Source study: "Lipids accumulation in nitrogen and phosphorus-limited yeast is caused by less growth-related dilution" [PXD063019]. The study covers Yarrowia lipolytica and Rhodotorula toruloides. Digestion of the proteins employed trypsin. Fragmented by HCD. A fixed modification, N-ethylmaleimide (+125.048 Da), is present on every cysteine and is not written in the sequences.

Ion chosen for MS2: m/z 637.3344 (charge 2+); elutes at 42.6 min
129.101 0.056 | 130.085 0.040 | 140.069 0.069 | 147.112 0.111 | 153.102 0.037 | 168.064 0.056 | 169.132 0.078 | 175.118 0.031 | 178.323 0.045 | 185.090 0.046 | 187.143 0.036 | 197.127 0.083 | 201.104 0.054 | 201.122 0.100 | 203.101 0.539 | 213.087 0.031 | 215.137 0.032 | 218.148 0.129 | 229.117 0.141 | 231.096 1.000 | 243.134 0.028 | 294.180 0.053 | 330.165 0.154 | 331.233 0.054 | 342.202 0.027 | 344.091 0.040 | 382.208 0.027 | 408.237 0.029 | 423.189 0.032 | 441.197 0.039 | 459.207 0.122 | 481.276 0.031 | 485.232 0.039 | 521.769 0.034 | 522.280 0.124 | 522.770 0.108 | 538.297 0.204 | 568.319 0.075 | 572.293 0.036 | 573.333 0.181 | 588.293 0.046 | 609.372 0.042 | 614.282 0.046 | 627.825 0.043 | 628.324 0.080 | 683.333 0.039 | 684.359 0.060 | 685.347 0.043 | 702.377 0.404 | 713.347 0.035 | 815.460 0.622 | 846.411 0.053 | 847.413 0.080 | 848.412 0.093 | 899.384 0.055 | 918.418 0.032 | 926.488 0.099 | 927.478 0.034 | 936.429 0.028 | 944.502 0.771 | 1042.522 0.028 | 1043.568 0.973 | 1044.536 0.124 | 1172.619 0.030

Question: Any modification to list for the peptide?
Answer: Yes, list deamidation on Q2.

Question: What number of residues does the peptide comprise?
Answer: Residues: 11.

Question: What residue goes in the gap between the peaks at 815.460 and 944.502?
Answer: A gap of 129.042 fits glutamate (E), residue mass 129.043.

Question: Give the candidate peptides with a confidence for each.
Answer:
  TQ[+0.9840]VELENQIAK, 0.99

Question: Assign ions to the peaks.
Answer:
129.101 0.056 y1-H2O | 130.085 0.040 y1-NH3 | 140.069 0.069 ? | 147.112 0.111 y1 | 153.102 0.037 ? | 168.064 0.056 ? | 169.132 0.078 ? | 175.118 0.031 ? | 178.323 0.045 ? | 185.090 0.046 ? | 187.143 0.036 ? | 197.127 0.083 ? | 201.104 0.054 ? | 201.122 0.100 y2-NH3 | 203.101 0.539 a2 | 213.087 0.031 b2-H2O | 215.137 0.032 internal EL-CO | 218.148 0.129 y2 | 229.117 0.141 internal Q[+0.9840]V | 231.096 1.000 b2 | 243.134 0.028 internal EL | 294.180 0.053 ? | 330.165 0.154 b3 | 331.233 0.054 y3 | 342.202 0.027 internal VEL | 344.091 0.040 ? | 382.208 0.027 ? | 408.237 0.029 y7++ | 423.189 0.032 ? | 441.197 0.039 b4-H2O | 459.207 0.122 b4 | 481.276 0.031 ? | 485.232 0.039 internal LENQ | 521.769 0.034 ? | 522.280 0.124 ? | 522.770 0.108 ? | 538.297 0.204 ? | 568.319 0.075 ? | 572.293 0.036 b5 | 573.333 0.181 y5 | 588.293 0.046 ? | 609.372 0.042 ? | 614.282 0.046 ? | 627.825 0.043 ? | 628.324 0.080 precursor-H2O++ | 683.333 0.039 ? | 684.359 0.060 y6-H2O | 685.347 0.043 y6-NH3 | 702.377 0.404 y6 | 713.347 0.035 ? | 815.460 0.622 y7 | 846.411 0.053 ? | 847.413 0.080 ? | 848.412 0.093 ? | 899.384 0.055 ? | 918.418 0.032 ? | 926.488 0.099 y8-H2O | 927.478 0.034 y8-NH3 | 936.429 0.028 ? | 944.502 0.771 y8 | 1042.522 0.028 ? | 1043.568 0.973 y9 | 1044.536 0.124 ? | 1172.619 0.030 y10